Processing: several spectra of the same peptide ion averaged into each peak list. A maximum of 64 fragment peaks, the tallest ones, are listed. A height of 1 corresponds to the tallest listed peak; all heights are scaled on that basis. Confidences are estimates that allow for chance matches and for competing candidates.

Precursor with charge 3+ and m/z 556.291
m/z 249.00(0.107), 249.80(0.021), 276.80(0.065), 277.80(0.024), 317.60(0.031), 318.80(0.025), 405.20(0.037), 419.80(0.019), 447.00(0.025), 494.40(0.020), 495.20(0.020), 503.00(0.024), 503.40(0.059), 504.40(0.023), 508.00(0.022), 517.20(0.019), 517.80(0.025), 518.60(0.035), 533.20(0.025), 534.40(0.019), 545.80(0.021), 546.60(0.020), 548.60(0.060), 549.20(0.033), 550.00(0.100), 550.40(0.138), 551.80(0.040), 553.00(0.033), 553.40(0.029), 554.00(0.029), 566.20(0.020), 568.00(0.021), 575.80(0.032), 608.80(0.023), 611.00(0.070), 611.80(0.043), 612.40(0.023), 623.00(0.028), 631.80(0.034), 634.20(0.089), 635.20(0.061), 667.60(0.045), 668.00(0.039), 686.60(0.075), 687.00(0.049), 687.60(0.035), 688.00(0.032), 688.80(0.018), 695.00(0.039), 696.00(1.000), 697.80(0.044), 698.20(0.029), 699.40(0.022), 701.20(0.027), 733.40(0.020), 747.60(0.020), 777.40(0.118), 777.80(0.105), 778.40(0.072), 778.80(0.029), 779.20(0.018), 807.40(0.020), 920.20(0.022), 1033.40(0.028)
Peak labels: 405.20 = y3 +MVR, 533.20 = y4 +Q, 634.20 = y5 +T, 553.40 = y9++, 696.00 = y12++ +GID, 777.40 = y13++ +Y, 920.20 = b8, 1033.40 = b9 +I, 631.80 = b11++ +TQ, 249.00 = a2, 550.40 = precursor-H2O+++
Top candidate: IYGIDRDSITQMVR
Confidence: 99%
Modified residues: none | Theoretical neutral mass: 1665.8508 Da | Share of listed intensity explained: 47%

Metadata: The sample originates from Danio rerio. Fragmentation: CID. Fragments were measured at unit resolution, so match them within 0.5 m/z.